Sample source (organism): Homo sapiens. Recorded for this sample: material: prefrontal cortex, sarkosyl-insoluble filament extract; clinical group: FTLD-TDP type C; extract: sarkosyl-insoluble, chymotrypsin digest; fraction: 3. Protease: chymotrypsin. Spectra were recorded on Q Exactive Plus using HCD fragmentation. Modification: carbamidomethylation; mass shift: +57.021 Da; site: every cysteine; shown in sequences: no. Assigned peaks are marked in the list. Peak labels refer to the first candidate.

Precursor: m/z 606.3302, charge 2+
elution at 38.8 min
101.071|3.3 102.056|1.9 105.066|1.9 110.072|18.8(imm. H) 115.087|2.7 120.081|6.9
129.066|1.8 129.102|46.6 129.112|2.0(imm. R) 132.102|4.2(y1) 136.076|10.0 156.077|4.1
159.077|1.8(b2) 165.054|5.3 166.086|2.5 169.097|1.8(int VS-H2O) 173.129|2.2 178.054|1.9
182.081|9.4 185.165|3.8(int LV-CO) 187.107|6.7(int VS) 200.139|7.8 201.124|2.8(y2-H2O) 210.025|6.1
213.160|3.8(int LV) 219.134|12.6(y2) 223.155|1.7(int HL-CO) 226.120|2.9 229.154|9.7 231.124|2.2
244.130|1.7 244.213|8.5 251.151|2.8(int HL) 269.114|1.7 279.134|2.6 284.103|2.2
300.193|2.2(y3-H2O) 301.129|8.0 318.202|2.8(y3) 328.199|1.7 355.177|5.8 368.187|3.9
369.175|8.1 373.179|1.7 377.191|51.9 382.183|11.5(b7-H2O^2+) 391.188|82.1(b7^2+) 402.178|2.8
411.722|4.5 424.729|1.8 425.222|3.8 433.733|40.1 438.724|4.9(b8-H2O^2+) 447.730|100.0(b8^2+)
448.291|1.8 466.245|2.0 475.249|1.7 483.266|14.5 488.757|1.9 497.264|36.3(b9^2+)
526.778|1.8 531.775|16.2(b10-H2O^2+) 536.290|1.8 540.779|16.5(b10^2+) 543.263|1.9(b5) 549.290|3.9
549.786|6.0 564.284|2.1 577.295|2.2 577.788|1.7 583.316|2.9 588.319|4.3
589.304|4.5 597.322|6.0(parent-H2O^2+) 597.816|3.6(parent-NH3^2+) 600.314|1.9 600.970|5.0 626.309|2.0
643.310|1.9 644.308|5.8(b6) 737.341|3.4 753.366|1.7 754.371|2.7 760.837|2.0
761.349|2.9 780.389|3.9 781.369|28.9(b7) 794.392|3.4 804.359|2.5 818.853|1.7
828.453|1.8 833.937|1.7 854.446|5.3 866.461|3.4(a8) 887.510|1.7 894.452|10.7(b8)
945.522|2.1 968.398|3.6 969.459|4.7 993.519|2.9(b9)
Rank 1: TGNRNTHLVSL
How sure: very strong
Not ruled out: none found
PTMs: none | Formula: C50H86N18O17 | Precursor mass error: +3.3 ppm | Share of listed intensity explained: 51% | Bond coverage: 7 of 10 | Protein match: 2-oxoglutarate dehydrogenase-like, mitochondrial (OGDHL, Q9ULD0) | Protein's organism: Homo sapiens | Termini: one end was not made by the enzyme